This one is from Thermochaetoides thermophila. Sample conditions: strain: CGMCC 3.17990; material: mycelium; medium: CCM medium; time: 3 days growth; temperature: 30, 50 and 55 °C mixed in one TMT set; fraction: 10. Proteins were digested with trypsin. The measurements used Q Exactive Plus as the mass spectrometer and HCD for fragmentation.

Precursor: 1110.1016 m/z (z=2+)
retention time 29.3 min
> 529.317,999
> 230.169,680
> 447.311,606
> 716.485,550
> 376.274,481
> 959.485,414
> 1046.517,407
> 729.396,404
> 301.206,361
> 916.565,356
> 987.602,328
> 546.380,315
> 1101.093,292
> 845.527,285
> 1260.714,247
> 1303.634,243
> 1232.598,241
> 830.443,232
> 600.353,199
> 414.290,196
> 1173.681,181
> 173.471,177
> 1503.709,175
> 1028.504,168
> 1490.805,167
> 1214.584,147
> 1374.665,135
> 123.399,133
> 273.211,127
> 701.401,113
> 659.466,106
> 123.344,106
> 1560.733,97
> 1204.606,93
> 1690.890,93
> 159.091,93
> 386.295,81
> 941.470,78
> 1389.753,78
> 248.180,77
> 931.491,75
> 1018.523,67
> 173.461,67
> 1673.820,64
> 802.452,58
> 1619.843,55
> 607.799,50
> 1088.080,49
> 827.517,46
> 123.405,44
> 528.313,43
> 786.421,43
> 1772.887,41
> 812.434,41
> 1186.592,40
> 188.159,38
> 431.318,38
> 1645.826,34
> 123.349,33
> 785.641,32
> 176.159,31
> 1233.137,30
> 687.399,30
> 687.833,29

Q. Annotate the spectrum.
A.
* 159.091 = imm. W
* 230.169 = tag ion
* 273.211 = a1
* 301.206 = b1
* 376.274 = y1
* 386.295 = a2
* 414.290 = b2
* 447.311 = y2
* 529.317 = b3
* 546.380 = y3
* 600.353 = b4
* 659.466 = y4
* 701.401 = a5
* 716.485 = y5
* 729.396 = b5
* 802.452 = a6
* 812.434 = b6-H2O
* 827.517 = y6-H2O
* 830.443 = b6
* 845.527 = y6
* 916.565 = y7
* 931.491 = a7
* 941.470 = b7-H2O
* 959.485 = b7
* 987.602 = y8
* 1018.523 = a8
* 1028.504 = b8-H2O
* 1046.517 = b8
* 1101.093 = parent-H2O(2+)
* 1173.681 = y9
* 1204.606 = a9
* 1214.584 = b9-H2O
* 1232.598 = b9
* 1260.714 = y10
* 1303.634 = b10
* 1374.665 = b11
* 1389.753 = y11
* 1490.805 = y12
* 1503.709 = b12
* 1560.733 = b13
* 1619.843 = y13
* 1645.826 = a14
* 1673.820 = b14
* 1690.890 = y14
* 1772.887 = b15

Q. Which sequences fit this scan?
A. [TMT6plex]-ALDAETESWAAEGLVAK[TMT6plex]
Certainty: 99%

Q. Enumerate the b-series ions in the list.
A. b1, b2, b3, b4, b5, b6, b7, b8, b9, b10, b11, b12, b13, b14 and b15.

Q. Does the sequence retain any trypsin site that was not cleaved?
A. Count: 0.

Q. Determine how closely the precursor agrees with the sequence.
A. The deviation from the calculated m/z of 1110.1016 is 0.0 ppm.

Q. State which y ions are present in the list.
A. y1, y2, y3, y4, y5, y6, y7, y8, y9, y10, y11, y12, y13 and y14.